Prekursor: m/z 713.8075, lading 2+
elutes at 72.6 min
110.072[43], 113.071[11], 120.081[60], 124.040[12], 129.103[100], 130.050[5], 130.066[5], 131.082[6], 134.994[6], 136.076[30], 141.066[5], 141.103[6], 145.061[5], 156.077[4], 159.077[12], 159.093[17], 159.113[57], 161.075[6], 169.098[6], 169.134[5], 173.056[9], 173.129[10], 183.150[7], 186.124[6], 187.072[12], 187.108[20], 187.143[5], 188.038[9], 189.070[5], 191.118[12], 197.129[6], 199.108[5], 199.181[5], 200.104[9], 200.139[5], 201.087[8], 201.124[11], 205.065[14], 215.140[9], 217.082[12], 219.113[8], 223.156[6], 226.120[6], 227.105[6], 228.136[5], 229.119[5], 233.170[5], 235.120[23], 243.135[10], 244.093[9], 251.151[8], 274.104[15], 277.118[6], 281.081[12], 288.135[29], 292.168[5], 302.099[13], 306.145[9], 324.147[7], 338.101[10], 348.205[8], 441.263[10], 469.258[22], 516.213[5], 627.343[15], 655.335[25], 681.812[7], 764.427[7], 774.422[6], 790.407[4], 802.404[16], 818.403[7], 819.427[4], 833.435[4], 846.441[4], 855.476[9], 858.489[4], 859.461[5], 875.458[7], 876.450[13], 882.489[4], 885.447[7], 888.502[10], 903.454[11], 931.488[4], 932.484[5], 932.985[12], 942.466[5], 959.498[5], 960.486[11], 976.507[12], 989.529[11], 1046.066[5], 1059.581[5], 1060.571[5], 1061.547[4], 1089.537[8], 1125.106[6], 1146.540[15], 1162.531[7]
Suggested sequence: AFLHWFTGEGM[Oxidation]D [0.99]
Modifications: oxidation on M11
Elemental formula: C66H87N15O19S
Theoretical neutral mass: 1425.6023 Da
Precursor error: -1.3 ppm
Intensity explained: 36%
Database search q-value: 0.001
Matched peaks: 281.081 -> y(2), 338.101 -> y(3), 219.113 -> b(2), 469.258 -> b(4), 655.335 -> b(5), 802.404 -> b(6), 903.454 -> b(7), 960.486 -> b(8), 1089.537 -> b(9), 1146.540 -> b(10), 217.082 -> y(2)-64, 274.104 -> y(3)-64, 885.447 -> b(7)-18, 942.466 -> b(8)-18, 191.118 -> a(2), 441.263 -> a(4), 627.343 -> a(5), 875.458 -> a(7), 932.484 -> a(8), 681.812 -> parent-64^2, 244.093 -> GEG internal, 288.135 -> FTG-18 internal, 306.145 -> FTG internal, 110.072 -> imm. H, 120.081 -> imm. F, 159.093 -> imm. W

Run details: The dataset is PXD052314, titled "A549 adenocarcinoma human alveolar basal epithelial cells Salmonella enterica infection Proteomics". Species listed for the study: Escherichia coli and Homo sapiens. A protease was not used on the sample before the peptides were measured. These are HCD spectra acquired on Orbitrap Exploris 480.